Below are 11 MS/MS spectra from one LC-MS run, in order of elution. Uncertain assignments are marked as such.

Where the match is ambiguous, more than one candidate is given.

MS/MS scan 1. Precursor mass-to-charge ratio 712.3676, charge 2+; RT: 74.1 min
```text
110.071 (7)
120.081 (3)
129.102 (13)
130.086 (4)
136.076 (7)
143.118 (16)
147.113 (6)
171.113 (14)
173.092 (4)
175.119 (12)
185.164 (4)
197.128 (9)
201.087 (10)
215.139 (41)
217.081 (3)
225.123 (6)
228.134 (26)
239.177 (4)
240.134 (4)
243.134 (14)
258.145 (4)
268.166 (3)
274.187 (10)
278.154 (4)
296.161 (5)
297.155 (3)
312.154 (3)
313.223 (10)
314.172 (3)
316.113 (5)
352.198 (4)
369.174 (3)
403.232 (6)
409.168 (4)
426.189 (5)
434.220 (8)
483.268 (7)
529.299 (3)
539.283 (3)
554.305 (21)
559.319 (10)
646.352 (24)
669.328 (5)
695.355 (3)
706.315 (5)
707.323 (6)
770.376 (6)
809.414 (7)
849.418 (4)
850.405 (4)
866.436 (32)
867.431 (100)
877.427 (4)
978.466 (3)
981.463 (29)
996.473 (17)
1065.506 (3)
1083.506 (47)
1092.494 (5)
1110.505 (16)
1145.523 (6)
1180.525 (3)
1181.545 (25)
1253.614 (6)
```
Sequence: GLGLSEPTDAGGPPR
Match confidence: 90%
Modified residues: none | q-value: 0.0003 | Protein match: Scavenger receptor class F member 2 (Scarf2, P59222)
Marked peaks: 175.119 -> y1; 483.268 -> y5; 554.305 -> y6; 669.328 -> y7; 770.376 -> y8; 867.431 -> y9; 434.220 -> y9++; 996.473 -> y10; 1083.506 -> y11; 1253.614 -> y13; 171.113 -> b2; 228.134 -> b3; 352.198 -> y3-NH3; 849.418 -> y9-H2O; 850.405 -> y9-NH3; 978.466 -> y10-H2O; 539.283 -> b6-H2O; 143.118 -> a2; 217.081 -> int SE; 240.134 -> int GLS-H2O; 258.145 -> int GLS
Likely interfering peptide: ELAEDGYSGVEVR [z=2] - 243.134 -> b2; 274.187 -> y2; 314.172 -> b3; 403.232 -> y3; 559.319 -> y5; 646.352 -> y6; 809.414 -> y7; 866.436 -> y8; 981.463 -> y9; 1110.505 -> y10; 1181.545 -> y11

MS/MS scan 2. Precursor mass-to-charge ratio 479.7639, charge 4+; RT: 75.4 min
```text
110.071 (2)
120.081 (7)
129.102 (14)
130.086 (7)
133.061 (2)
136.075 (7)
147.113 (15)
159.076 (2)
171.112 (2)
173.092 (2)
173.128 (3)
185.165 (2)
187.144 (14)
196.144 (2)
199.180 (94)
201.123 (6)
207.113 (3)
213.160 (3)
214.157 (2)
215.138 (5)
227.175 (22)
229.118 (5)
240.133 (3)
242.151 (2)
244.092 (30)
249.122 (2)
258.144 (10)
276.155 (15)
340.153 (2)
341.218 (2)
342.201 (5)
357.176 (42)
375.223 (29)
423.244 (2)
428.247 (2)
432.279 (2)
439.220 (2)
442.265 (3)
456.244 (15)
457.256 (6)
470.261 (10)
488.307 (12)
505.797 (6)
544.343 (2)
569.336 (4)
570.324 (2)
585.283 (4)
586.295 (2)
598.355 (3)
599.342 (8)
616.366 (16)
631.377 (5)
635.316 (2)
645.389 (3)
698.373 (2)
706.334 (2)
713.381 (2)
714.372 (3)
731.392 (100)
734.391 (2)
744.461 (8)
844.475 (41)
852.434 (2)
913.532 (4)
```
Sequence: VKGEYEVTPPKLEGELK
Match confidence: 85%
Modified residues: none | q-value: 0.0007 | Protein match: AHNAK nucleoprotein (Ahnak, E9Q616)
Marked peaks: 147.113 -> y1; 913.532 -> y8; 505.797 -> y9++; 706.334 -> b6; 129.102 -> y1-H2O; 130.086 -> y1-NH3; 428.247 -> y4-H2O; 136.075 -> imm(Y)

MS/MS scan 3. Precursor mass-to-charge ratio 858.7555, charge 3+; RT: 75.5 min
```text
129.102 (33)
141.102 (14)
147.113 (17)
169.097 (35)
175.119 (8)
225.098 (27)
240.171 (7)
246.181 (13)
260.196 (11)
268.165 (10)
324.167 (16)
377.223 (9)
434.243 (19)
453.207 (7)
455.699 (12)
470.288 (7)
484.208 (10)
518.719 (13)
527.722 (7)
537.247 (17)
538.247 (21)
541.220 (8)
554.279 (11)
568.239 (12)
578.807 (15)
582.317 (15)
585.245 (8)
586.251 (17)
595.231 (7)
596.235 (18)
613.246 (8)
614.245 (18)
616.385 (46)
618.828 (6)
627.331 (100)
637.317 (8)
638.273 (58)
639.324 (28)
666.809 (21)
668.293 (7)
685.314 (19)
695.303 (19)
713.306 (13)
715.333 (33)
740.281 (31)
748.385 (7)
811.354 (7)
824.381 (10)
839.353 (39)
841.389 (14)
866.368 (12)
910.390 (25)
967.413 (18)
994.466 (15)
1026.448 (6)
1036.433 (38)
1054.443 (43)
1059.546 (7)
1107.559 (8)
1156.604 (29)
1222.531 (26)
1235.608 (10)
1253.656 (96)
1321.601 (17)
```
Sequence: SHVEDGDVAGSPAVPPAEQDPMKLK
Match confidence: 99%
Modified residues: none | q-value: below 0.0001 | Protein match: Ribosome-binding protein 1 (Rrbp1, Q99PL5)
Marked peaks: 147.113 -> y1; 260.196 -> y2; 616.385 -> y5; 1059.546 -> y9; 1156.604 -> y10; 578.807 -> y10++; 1253.656 -> y11; 627.331 -> y11++; 225.098 -> b2; 324.167 -> b3; 453.207 -> b4; 568.239 -> b5; 740.281 -> b7; 839.353 -> b8; 910.390 -> b9; 455.699 -> b9++; 967.413 -> b10; 484.208 -> b10++; 1054.443 -> b11; 527.722 -> b11++; 1222.531 -> b13; 1321.601 -> b14; 129.102 -> y1-H2O; 1235.608 -> y24-NH3++; 1036.433 -> b11-H2O; 518.719 -> b11-H2O++; 811.354 -> a8; 1026.448 -> a11; 141.102 -> int PA-CO; 169.097 -> int PA; 268.165 -> int PAV; 638.273 -> int PPAEQD

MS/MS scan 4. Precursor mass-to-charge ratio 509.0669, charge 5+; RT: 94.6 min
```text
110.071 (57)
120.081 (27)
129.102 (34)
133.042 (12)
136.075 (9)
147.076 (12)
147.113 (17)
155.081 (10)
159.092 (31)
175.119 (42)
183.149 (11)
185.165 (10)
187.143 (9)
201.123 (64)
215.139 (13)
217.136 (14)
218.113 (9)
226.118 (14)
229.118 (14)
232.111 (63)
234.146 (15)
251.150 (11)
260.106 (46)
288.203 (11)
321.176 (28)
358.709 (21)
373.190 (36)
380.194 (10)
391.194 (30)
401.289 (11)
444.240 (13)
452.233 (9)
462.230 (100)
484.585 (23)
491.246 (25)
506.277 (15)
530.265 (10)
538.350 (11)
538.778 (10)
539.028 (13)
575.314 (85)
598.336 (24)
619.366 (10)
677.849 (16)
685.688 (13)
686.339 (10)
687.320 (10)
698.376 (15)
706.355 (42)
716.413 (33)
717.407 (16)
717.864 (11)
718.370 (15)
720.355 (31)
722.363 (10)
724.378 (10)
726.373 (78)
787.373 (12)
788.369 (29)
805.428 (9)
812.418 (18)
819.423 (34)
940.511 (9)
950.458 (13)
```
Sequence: C(cam)VLPQLELHPGLEDKNC(cam)HLLR
Match confidence: 99%
Modified residues: carbamidomethylation on C1 and carbamidomethylation on C17 | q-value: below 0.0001 | Protein match: E3 ubiquitin-protein ligase TRIM56 (Trim56, Q80VI1)
Marked peaks: 175.119 -> y1; 288.203 -> y2; 401.289 -> y3; 538.350 -> y4; 698.376 -> y5; 812.418 -> y6; 940.511 -> y7; 677.849 -> y11++; 452.233 -> y11+++; 726.373 -> y12++; 484.585 -> y12+++; 260.106 -> b2; 373.190 -> b3; 717.864 -> y12-NH3++; 133.042 -> a1; 232.111 -> a2; 380.194 -> int ELH; 110.071 -> imm(H); 718.370 -> y12-NH3++ M+1
Likely interfering peptide: TDKVFEVMLATDR [z=3] - 391.194 -> y3; 462.230 -> y4; 575.314 -> y5; 706.355 -> y6; 720.355 -> b6; 805.428 -> y7; 819.423 -> b7; 950.458 -> b8

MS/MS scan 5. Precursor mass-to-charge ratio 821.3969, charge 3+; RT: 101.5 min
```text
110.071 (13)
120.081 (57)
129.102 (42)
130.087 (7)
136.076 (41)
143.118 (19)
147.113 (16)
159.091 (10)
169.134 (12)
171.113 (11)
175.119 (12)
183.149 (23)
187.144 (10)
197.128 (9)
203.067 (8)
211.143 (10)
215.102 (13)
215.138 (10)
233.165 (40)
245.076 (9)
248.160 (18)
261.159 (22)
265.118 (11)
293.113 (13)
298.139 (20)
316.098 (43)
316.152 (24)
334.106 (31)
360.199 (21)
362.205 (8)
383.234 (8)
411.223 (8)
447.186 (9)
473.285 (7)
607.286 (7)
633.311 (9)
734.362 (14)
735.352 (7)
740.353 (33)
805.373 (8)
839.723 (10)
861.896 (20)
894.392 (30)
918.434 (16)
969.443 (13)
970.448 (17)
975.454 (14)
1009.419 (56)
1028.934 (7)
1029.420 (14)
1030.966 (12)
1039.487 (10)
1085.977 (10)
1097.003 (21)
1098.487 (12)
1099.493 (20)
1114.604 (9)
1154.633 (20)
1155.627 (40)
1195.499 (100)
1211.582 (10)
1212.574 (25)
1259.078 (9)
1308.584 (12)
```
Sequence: GLVDQNLNEPATWNFTDDRTR
Match confidence: 90%
Modified residues: none | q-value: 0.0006 | Protein match: A-kinase anchor protein 9 (Akap9, Q70FJ1)
Marked peaks: 175.119 -> y1; 740.353 -> y12++; 861.896 -> y14++; 918.434 -> y15++; 975.454 -> y16++; 1039.487 -> y17++; 1097.003 -> y18++; 171.113 -> b2; 1030.966 -> y17-NH3++; 143.118 -> a2; 120.081 -> imm(F); 159.091 -> imm(W)
Likely interfering peptide: DSMIWDC(cam)TC(cam)IGAGR [z=2] - 203.067 -> b2; 334.106 -> b3; 360.199 -> y4; 473.285 -> y5; 633.311 -> y6; 734.362 -> y7; 894.392 -> y8; 1009.419 -> y9; 1195.499 -> y10; 1308.584 -> y11

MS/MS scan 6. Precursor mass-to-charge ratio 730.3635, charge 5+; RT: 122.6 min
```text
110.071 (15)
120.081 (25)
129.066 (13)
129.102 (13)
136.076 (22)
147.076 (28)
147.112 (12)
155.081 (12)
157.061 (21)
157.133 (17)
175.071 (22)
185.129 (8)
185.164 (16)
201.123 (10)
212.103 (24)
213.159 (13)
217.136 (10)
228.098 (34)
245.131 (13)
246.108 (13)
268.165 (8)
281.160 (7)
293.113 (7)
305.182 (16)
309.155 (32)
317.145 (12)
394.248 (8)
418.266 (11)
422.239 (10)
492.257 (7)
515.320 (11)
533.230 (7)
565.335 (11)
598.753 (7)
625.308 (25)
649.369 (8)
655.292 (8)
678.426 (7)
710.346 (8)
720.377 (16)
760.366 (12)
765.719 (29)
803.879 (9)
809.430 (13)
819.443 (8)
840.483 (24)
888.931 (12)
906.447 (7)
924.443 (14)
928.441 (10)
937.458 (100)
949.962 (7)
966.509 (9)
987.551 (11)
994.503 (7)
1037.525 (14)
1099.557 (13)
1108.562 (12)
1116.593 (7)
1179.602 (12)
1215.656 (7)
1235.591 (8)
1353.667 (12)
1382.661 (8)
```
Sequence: SSAALDVHIGSLSDPPNIPGLSHFC(cam)EHMLFLGTK
Match confidence: 90%
Modified residues: carbamidomethylation on C25 | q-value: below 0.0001 | Protein match: Insulin-degrading enzyme (Ide, Q9JHR7)
Marked peaks: 147.112 -> y1; 305.182 -> y3; 418.266 -> y4; 565.335 -> y5; 1235.591 -> y10; 1382.661 -> y11; 760.366 -> y12++; 803.879 -> y13++; 888.931 -> y15++; 937.458 -> y16++; 625.308 -> y16+++; 1099.557 -> y19++; 765.719 -> y20+++; 175.071 -> b2; 246.108 -> b3; 317.145 -> b4; 1353.667 -> b14; 129.102 -> y1-H2O; 201.123 -> y4-NH3++; 157.061 -> b2-H2O; 228.098 -> b3-H2O; 147.076 -> a2; 155.081 -> int PG; 157.133 -> int AL-CO; 185.129 -> int AL; 212.103 -> int PN; 217.136 -> int ML-CO; 245.131 -> int ML; 268.165 -> int IPG; 309.155 -> int PPN; 422.239 -> int PPNI; 492.257 -> int PGLSH; 110.071 -> imm(H); 120.081 -> imm(F)

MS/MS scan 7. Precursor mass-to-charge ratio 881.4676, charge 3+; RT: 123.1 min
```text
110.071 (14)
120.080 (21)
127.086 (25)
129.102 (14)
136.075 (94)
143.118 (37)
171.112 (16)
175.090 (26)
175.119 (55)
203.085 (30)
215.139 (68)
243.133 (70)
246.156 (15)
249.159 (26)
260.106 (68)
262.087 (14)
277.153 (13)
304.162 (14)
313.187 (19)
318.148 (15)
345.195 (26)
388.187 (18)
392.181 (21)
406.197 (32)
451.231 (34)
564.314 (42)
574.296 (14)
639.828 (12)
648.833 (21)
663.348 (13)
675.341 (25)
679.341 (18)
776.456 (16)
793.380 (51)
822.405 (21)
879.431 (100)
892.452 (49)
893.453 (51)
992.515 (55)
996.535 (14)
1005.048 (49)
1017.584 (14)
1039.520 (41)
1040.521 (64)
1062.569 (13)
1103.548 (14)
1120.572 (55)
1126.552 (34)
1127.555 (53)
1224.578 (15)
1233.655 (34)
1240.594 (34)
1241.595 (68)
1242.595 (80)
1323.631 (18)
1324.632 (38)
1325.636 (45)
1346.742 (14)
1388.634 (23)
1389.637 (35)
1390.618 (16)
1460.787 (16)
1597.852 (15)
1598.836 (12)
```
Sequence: ELYIDPSKVHNLLQLGFTAQEAR
Match confidence: 99%
Modified residues: none | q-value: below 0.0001 | Protein match: NEDD8 ultimate buster 1 (Nub1, P54729)
Marked peaks: 175.119 -> y1; 246.156 -> y2; 574.296 -> y5; 675.341 -> y6; 822.405 -> y7; 879.431 -> y8; 992.515 -> y9; 1120.572 -> y10; 1233.655 -> y11; 1346.742 -> y12; 1460.787 -> y13; 1597.852 -> y14; 1005.048 -> y18++; 1062.569 -> y19++; 243.133 -> b2; 406.197 -> b3; 648.833 -> b11++; 1103.548 -> y10-NH3; 996.535 -> y18-NH3++; 388.187 -> b3-H2O; 639.828 -> b11-H2O++; 215.139 -> a2; 143.118 -> int LG-CO; 171.112 -> int LG; 249.159 -> int LY-CO; 277.153 -> int LY; 313.187 -> int PSK; 392.181 -> int YID; 110.071 -> imm(H); 120.080 -> imm(F); 136.075 -> imm(Y)

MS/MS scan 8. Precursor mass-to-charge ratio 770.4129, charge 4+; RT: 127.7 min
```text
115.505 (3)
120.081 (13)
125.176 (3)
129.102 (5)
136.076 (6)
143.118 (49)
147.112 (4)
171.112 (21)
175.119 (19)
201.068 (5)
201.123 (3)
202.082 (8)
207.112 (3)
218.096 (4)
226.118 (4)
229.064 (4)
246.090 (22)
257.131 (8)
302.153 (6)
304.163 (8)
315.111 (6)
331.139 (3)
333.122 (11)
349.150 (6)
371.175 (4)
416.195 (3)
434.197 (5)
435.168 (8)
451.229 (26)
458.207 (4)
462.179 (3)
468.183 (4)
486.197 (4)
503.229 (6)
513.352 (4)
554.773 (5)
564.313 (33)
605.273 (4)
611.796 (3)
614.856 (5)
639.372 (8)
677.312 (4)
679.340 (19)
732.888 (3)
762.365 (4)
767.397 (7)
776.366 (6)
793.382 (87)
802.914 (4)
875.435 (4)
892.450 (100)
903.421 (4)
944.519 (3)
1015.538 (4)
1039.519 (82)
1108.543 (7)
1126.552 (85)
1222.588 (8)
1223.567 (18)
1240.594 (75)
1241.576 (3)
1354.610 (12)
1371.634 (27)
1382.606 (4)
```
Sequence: SPASIEELRPLEAASAILSQADNEQVVLK
Match confidence: 60%
Marked peaks: 147.112 -> y1; 944.519 -> y8; 1015.538 -> y9; 732.888 -> b14++; 129.102 -> y1-H2O; 1126.552 -> y10-NH3; 767.397 -> b15-H2O++; 802.914 -> b16-H2O++

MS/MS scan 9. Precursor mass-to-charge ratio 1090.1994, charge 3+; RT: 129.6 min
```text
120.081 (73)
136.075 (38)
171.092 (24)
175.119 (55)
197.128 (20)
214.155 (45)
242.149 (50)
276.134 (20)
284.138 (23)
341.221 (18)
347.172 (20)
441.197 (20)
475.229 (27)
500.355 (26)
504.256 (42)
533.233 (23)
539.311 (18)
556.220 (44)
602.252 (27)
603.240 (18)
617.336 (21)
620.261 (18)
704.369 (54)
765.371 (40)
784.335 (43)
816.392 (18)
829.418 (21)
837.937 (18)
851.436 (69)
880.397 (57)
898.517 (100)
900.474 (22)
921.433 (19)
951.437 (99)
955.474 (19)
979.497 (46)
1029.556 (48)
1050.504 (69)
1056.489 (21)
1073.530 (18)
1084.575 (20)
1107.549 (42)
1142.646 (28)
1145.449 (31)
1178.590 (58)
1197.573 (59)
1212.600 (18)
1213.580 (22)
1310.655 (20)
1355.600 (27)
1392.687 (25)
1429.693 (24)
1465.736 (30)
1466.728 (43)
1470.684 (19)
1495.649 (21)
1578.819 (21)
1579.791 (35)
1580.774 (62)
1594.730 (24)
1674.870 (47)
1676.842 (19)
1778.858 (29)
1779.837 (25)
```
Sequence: SYNFHTGLDQQGFVPGTNYLMPWDIVIR
Match confidence: 90%
Modified residues: none | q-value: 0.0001 | Protein match: Nonsense-mediated mRNA decay factor SMG8 (Smg8, Q8VE18)
Marked peaks: 175.119 -> y1; 500.355 -> y4; 898.517 -> y7; 1029.556 -> y8; 1142.646 -> y9; 1674.870 -> y14; 837.937 -> y14++; 1310.655 -> y23++; 1495.649 -> b13; 1594.730 -> b14; 829.418 -> y14-NH3++; 533.233 -> int PGTNY; 120.081 -> imm(F); 136.075 -> imm(Y)
Likely interfering peptide: AGFAQPSGLALASEEPWSC(cam)LFVADSESSTVR [z=3] - 276.134 -> b3; 347.172 -> b4; 475.229 -> b5; 765.371 -> y7; 880.397 -> y8; 951.437 -> y9; 1050.504 -> y10; 1084.575 -> b12; 1197.573 -> y11; 1429.693 -> b15; 1470.684 -> y13

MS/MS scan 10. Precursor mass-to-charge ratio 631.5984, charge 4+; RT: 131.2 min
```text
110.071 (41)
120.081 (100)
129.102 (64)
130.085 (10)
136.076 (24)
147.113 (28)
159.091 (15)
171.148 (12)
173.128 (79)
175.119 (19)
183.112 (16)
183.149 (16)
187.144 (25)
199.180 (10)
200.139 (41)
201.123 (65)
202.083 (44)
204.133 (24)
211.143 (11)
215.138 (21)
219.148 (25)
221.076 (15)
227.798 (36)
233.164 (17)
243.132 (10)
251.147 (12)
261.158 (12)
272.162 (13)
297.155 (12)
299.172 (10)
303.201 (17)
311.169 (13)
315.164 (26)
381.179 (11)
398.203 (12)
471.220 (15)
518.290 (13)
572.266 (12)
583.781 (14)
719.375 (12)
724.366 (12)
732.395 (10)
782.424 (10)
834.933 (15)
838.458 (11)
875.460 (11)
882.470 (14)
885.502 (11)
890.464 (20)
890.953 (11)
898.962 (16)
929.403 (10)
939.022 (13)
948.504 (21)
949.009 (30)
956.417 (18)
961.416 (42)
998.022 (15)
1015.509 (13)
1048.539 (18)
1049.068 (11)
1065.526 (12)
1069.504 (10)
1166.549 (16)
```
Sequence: ISNLTVVQAAIKDIKDEITHISD
Match confidence: 90%
Modified residues: none | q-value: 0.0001 | Protein match: Isoform 2 of Inhibitor of nuclear factor kappa-B kinase-interacting protein (Ikbip, Q9DBZ1-2)
Marked peaks: 221.076 -> y2; 471.220 -> y4; 572.266 -> y5; 929.403 -> y8; 834.933 -> y15++; 898.962 -> y16++; 948.504 -> y17++; 998.022 -> y18++; 1048.539 -> y19++; 201.123 -> b2; 315.164 -> b3; 890.464 -> y16-NH3++; 183.112 -> b2-H2O; 297.155 -> b3-H2O; 838.458 -> b8-NH3; 173.128 -> a2; 299.172 -> int VQA; 110.071 -> imm(H); 949.009 -> y17++ M+1

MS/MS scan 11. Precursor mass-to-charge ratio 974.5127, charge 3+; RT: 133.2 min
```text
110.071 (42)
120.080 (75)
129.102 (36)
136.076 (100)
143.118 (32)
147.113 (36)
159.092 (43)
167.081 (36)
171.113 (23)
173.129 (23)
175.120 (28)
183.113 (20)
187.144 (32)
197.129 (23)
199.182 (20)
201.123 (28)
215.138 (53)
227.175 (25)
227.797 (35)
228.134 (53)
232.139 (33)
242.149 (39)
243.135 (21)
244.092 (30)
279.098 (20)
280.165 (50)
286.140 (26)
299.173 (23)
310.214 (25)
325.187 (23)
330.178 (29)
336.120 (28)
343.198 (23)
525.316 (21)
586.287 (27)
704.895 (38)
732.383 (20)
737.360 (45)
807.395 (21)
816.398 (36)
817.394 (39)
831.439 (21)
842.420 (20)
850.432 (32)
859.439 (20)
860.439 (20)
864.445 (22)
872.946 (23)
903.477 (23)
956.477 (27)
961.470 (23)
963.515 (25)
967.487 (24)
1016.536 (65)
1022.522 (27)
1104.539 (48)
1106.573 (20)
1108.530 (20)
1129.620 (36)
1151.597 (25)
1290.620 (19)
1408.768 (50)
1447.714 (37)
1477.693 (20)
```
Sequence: LTLQEFQEGSKADPSIVQALSLYDGLV
Match confidence: 60%
Marked peaks: 215.138 -> b2; 732.383 -> b6; 860.439 -> b7; 1447.714 -> b13; 816.398 -> b15++; 872.946 -> b16++; 1022.522 -> y20-H2O++; 197.129 -> b2-H2O; 310.214 -> b3-H2O; 807.395 -> b15-H2O++; 864.445 -> b16-NH3++; 187.144 -> a2; 286.140 -> int DGL; 299.173 -> int VQA; 325.187 -> int TLQ-H2O; 336.120 -> int YDG; 343.198 -> int TLQ; 120.080 -> imm(F); 136.076 -> imm(Y)

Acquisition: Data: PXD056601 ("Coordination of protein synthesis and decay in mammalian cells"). Taxonomy: Mus musculus. The study asks how changes in global protein synthesis rates alter protein degradation and dilution rates in mammalian cells. It combines live-cell imaging and modelling with label-free proteomics of mouse fibroblasts (NIH/3T3) and mouse embryonic stem cells (CGR8) treated with cycloheximide or DMSO vehicle. The peptides result from digestion with trypsin. Fragment spectra were generated by HCD and measured on Orbitrap Exploris 480.